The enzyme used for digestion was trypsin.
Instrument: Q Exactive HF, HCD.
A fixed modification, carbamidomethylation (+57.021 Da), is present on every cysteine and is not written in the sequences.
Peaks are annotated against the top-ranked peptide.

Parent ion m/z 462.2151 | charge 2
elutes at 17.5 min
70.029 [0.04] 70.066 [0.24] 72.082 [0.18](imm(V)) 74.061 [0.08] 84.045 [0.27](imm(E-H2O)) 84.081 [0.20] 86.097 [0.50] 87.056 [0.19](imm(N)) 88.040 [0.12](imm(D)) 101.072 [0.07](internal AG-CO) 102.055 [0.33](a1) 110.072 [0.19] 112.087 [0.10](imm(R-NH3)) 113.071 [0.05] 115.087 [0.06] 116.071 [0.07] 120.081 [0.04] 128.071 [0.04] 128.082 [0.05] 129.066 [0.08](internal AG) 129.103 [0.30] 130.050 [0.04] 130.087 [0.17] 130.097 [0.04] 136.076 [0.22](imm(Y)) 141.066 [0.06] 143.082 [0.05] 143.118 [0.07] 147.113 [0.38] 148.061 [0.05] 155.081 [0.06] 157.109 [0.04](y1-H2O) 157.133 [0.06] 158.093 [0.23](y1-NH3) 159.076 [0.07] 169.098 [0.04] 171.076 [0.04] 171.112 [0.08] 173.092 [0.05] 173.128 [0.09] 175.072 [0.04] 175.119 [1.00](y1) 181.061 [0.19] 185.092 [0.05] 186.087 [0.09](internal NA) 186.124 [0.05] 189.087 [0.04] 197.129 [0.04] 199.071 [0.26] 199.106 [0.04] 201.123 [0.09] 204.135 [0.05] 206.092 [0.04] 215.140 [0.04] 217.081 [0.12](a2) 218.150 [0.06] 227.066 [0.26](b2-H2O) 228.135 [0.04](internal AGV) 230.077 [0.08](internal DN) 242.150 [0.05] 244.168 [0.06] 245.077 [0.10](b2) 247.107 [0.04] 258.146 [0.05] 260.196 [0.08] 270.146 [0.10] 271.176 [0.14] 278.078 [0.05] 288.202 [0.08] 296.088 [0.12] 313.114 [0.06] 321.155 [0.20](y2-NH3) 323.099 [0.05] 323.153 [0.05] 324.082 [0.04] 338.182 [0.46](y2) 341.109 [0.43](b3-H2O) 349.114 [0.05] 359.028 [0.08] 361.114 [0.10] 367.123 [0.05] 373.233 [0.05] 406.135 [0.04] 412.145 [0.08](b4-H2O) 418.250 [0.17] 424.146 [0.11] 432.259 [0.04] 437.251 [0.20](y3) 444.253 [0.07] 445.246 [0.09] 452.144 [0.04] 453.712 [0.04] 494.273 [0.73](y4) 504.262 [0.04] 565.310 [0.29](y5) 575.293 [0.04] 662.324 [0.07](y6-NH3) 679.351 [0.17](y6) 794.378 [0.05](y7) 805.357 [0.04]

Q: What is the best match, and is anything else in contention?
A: EDNAGVYR, 99%

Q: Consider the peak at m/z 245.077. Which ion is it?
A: Assignment for m/z 245.077: b2, i.e. the first 2 residues (ED), charge 1+.